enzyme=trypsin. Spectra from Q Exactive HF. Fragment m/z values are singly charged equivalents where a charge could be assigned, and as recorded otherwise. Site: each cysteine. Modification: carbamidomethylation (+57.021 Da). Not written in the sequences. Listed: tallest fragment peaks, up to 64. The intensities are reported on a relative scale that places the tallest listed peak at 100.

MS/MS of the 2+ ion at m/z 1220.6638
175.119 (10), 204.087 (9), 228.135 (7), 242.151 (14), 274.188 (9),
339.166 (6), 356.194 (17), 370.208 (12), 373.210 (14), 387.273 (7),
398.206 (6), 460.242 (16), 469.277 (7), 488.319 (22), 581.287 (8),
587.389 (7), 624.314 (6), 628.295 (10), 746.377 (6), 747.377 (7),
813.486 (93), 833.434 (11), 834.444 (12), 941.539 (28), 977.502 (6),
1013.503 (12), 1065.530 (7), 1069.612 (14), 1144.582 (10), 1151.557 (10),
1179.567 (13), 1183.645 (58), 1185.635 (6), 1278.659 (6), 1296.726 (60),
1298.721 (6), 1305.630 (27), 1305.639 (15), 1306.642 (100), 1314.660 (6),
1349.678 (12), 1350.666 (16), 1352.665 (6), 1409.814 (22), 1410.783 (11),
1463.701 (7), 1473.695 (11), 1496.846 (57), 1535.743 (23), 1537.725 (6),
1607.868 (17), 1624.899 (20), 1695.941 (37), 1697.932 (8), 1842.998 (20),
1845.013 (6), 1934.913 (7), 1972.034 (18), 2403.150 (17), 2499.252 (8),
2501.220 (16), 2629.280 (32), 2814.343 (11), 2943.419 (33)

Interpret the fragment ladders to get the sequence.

The precursor at m/z 1220.6638 with charge 2+ has a neutral mass of 2439.313 Da.

For the y series, read from the C-terminus and start from water plus a proton (19.018):
y1 175.119: +156.101 = R
y2 274.188: +99.069 = V
y3 387.273: +113.085 = L/I
y4 488.319: +101.046 = T
y5 587.389: +99.070 = V
y7 813.486: +226.097 = tentatively E + P, order unknown
y8 941.539: +128.053 = Q
y9 1069.612: +128.073 = Q
y10 1183.645: +114.033 = N
y11 1296.726: +113.081 = L/I
y12 1409.814: +113.088 = L/I
y13 1496.846: +87.032 = S
y14 1624.899: +128.053 = Q
y15 1695.941: +71.042 = A
y16 1842.998: +147.057 = F
y17 1972.034: +129.036 = E
From the final y ion to the whole peptide (MH+): 468.29 = an unassigned stretch

b ions: N-terminus first, starting mass one proton (1.007):
b2 242.151: +241.144 = tentatively L/I + Q, order unknown
b3 356.194: +114.043 = N
b4 469.277: +113.083 = L/I

What the steps support is <gap 241.144>NLEFAQSLLNQQ<gap 226.097>VTLVR; they leave the rest open. Any L could be I.

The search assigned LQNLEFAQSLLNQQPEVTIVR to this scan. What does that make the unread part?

- LQ: calculated 241.143, observed 241.144
- PE: calculated 226.095, observed 226.097
Total: 2439.312 Da calculated, 2439.313 Da from the precursor.

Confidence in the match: 0.99
Fragment matches:
y1 175.119
y2 274.188
y3 387.273
y4 488.319
y5 587.389
y7 813.486
y8 941.539
y9 1069.612
y10 1183.645
y11 1296.726
y12 1409.814
y13 1496.846
y14 1624.899
y15 1695.941
y16 1842.998
y17 1972.034
b2 242.151
b3 356.194
b4 469.277
y14-17 1607.868
b3-17 339.166
b5-17 581.287
b9-18 1013.503
internal-NL 228.135